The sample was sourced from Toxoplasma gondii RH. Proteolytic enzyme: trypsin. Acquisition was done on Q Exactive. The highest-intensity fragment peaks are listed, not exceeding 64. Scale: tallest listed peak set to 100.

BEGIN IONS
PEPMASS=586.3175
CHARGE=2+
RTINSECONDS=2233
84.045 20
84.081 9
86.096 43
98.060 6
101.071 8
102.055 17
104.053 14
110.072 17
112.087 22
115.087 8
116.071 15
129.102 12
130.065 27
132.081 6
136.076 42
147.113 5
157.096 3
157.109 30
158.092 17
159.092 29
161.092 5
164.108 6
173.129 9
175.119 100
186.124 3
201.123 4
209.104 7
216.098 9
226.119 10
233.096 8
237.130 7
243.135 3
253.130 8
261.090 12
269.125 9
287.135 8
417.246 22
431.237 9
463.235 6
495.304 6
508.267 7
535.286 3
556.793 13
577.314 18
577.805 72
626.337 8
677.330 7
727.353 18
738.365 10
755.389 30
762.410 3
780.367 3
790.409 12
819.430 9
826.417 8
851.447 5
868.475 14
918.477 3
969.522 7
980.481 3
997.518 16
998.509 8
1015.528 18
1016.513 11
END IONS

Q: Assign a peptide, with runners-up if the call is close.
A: RPQIMELER, 99%

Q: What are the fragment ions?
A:
84.045 → imm E-H2O
86.096 → imm L/I
101.071 → imm Q
102.055 → imm E
104.053 → imm M
112.087 → imm R-NH3
157.109 → y_1-H2O
158.092 → y_1-NH3
175.119 → y_1
226.119 → internal PQ
233.096 → internal ME-CO
243.135 → internal EL
261.090 → internal ME
287.135 → y_2-NH3
417.246 → y_3
495.304 → b_4
508.267 → y_8 2+
577.314 → precursor-H2O 2+
577.805 → precursor-NH3 2+
677.330 → y_5
738.365 → b_6-NH3
755.389 → b_6
790.409 → y_6
851.447 → b_7-NH3
868.475 → b_7
918.477 → y_7
969.522 → a_8
980.481 → b_8-NH3
997.518 → b_8
998.509 → y_8-NH3
1015.528 → y_8

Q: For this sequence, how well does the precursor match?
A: Theory gives m/z 586.3162; the error is then +2.1 ppm.

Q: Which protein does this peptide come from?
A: RNA helicase (BN1205_060670, B9PVZ6), residues 243 to 251.